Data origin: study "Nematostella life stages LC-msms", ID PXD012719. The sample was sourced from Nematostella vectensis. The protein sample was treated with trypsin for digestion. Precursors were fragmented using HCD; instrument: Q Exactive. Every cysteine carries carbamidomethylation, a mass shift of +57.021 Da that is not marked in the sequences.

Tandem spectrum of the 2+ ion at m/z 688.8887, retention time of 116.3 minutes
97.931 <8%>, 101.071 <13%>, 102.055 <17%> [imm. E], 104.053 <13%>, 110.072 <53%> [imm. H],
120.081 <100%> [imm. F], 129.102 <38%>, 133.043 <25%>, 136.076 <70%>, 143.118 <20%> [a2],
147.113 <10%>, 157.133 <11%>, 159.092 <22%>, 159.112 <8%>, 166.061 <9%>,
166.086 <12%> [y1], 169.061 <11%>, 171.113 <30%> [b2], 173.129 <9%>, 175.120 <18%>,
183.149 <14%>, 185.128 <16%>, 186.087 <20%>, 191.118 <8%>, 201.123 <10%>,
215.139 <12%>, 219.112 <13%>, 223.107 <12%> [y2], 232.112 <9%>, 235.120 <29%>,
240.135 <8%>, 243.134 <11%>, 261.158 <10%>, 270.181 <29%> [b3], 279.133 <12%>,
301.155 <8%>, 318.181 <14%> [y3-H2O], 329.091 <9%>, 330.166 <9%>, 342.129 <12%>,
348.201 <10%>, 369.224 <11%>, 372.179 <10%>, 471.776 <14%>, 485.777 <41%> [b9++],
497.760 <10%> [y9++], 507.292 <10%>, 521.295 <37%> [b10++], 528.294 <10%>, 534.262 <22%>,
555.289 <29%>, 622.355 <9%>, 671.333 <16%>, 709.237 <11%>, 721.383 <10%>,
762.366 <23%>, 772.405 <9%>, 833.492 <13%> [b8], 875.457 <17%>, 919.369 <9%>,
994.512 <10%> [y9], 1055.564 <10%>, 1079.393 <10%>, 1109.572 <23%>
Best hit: GIVIHEIAHALGF
Conf.: confident
Modified residues: none; Elemental formula: C65H101N17O16; Calculated monoisotopic mass: 1375.7612 Da; Intensity explained: 35%; Backbone bonds with an ion: 8 of 12; Protein: Metalloendopeptidase (NEMVEDRAFT_v1g124608, A7SNB7); Position in protein: 60-72; Residues the ladder does not order: G1-I2, H5-A8